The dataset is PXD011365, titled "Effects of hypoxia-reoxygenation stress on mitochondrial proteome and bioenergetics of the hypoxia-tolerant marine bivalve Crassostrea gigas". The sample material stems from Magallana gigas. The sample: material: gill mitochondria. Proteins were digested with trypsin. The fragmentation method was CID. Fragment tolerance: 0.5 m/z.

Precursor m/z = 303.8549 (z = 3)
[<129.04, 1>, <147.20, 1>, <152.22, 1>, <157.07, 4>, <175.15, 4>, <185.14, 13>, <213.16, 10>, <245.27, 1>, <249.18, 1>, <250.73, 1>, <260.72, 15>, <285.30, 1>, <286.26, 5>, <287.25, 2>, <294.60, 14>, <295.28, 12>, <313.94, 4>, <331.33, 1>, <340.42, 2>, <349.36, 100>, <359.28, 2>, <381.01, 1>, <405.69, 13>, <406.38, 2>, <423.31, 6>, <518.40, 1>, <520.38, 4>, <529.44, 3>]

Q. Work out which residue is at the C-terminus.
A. Lysine, written K.

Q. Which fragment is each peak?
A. 529.44 -> y4, 313.94 -> y5²⁺ +P, 349.36 -> y6²⁺ +A, 405.69 -> y7²⁺ +I, 213.16 -> b2 +VI, 286.26 -> y2-NH3, 295.28 -> b6-H2O²⁺, 185.14 -> a2

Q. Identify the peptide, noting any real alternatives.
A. VIAPPERK
Reliability: 99%

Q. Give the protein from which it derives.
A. Actin (O17320), residues 330 to 337; number of other genes with the same peptide: 8.

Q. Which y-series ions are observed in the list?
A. y4, y5, y6 and y7.

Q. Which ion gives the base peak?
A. m/z 349.36: y6²⁺, the last 6 residues (APPERK), charge 2+.